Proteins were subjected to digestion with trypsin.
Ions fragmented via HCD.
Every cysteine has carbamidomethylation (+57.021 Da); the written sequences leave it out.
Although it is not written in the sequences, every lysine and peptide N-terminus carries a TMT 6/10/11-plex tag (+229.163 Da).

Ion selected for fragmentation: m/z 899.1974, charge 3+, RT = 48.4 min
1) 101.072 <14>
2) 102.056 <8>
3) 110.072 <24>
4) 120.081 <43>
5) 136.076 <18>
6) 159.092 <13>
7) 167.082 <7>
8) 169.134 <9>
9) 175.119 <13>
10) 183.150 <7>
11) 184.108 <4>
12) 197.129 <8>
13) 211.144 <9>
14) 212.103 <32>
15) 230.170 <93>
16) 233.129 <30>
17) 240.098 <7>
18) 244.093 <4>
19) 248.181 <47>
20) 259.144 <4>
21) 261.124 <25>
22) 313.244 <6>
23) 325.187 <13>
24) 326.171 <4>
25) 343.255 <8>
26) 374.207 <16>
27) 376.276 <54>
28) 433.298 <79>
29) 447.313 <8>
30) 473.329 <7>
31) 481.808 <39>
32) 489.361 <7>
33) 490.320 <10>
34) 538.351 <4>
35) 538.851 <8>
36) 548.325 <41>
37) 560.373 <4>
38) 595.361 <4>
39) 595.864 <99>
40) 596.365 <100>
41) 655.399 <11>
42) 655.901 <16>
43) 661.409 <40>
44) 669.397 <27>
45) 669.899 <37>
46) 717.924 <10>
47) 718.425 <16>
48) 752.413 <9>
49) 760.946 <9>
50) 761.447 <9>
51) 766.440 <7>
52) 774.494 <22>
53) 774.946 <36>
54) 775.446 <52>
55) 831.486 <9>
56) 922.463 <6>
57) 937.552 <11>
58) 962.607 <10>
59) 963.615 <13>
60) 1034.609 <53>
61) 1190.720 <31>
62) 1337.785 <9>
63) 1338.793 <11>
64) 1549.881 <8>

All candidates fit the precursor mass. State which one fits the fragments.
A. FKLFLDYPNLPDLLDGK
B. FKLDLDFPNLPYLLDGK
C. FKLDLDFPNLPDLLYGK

B - FKLDLDFPNLPYLLDGK. Looking at matched b and y ions, we get 5 for A, 17 for B and 15 for C.

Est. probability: 99%
Ions assigned:
* 596.365 = b6++ 13C
* 595.864 = b6++
* 230.170 = whole tag
* 433.298 = y2
* 376.276 = y1
* 1034.609 = y7
* 775.446 = b9++ 13C
* 120.081 = imm(F)
* 548.325 = y3
* 661.409 = y4
* 481.808 = b4++
* 669.899 = b7++ 13C
* 774.946 = b9++
* 212.103 = int(PN)
* 1190.720 = b6
* 233.129 = int(PY-CO)
* 669.397 = b7++
* 261.124 = int(PY)
* 774.494 = y5
* 136.076 = imm(Y)
* 718.425 = b8++ 13C
* 374.207 = int(LPY)
* 325.187 = int(PNL)
* 937.552 = y6
* 1338.793 = b7 13C
* 962.607 = b4
* 717.924 = b8++
* 831.486 = b10++
* 1337.785 = b7
* 211.144 = int(LP)
* 766.440 = b9-NH3++
* 183.150 = int(LP-CO)
* 538.351 = b5++
* 184.108 = int(PN-CO)